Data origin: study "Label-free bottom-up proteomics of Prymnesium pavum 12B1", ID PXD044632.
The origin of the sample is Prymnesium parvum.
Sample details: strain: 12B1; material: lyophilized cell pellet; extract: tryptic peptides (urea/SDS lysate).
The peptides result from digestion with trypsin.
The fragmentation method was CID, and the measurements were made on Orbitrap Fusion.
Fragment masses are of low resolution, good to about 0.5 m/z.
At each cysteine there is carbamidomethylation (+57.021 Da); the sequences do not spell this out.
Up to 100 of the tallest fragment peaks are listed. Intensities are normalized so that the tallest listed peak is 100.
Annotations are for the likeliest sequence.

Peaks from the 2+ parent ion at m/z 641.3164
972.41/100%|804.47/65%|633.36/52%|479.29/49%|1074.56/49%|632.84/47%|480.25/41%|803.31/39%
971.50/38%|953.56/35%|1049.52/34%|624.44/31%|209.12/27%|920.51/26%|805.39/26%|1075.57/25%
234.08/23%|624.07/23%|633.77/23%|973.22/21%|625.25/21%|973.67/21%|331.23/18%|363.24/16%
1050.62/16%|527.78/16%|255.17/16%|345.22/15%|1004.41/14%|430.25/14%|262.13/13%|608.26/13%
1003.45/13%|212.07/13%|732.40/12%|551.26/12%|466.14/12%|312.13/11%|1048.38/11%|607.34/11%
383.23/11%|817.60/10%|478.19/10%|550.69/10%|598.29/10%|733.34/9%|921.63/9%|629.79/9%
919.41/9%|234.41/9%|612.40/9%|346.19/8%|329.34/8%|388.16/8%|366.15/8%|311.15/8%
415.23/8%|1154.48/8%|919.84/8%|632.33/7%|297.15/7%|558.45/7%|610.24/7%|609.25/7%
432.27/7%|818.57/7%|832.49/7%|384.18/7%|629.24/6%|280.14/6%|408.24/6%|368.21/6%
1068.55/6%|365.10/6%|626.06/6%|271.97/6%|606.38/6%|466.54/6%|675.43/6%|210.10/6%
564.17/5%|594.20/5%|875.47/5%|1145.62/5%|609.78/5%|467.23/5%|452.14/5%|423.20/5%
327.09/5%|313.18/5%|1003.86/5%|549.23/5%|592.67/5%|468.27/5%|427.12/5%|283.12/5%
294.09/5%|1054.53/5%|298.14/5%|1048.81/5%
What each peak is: y2 = 234.08, a3 = 283.12, b3-17 = 294.09, b3 = 311.15, y3-18 = 345.22, y3 = 363.24, b4 = 408.24, y4 = 478.19, b5 = 479.29, y5 = 607.34, prec-18^2+ = 632.33, b7 = 675.43, y7 = 803.31, b8 = 804.47, b8 M+1 = 805.39, b9 = 919.41, y9 = 971.50, b10 = 1048.38
Peptide call: [-17.0265]-QAKPAPVEDESK
Estimated confidence: almost certain, 99%
Close rivals: -
Modified residues: cyclisation to pyroglutamate on the N-terminus | Chemical formula: C55H88N14O21 | Error: -5.1 ppm | Matched intensity: 24% | Taxon: Prymnesium parvum | Observed mass: 1280.618 Da | Order taken from the database: Q1-K3, P6-V7, S11-K12